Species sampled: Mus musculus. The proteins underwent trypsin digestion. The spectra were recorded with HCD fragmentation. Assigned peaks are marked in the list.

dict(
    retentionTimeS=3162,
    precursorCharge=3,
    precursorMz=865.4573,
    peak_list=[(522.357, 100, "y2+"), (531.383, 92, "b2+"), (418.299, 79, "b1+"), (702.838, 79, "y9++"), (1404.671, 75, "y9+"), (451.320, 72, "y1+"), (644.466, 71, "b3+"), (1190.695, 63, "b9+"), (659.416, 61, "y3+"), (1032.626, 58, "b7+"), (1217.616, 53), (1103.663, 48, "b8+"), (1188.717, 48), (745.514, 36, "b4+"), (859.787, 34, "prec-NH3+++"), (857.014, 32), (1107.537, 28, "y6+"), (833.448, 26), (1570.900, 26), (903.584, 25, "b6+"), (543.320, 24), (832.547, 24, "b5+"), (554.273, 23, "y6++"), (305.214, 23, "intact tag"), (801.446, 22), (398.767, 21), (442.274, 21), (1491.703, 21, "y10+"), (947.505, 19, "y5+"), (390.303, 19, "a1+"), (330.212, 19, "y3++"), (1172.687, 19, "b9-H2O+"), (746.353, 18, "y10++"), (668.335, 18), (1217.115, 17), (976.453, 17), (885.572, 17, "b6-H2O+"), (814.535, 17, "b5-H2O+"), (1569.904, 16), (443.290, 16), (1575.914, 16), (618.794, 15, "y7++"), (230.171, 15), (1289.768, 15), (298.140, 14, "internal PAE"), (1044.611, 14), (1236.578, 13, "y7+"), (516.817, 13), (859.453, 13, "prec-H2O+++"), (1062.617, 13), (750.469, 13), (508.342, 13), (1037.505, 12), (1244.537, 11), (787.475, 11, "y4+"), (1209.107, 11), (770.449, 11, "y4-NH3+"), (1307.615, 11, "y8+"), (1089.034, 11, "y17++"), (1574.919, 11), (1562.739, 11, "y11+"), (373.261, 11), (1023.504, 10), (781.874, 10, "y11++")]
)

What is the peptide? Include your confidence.
1) (+304.21)-LIITSAEASPAEC(+57.02)C(+57.02)QHAK(+304.21) 99%

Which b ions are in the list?
b1, b2, b3, b4, b5, b6, b7, b8 and b9.

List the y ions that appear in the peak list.
y1, y2, y3, y4, y5, y6, y7, y8, y9, y10, y11 and y17.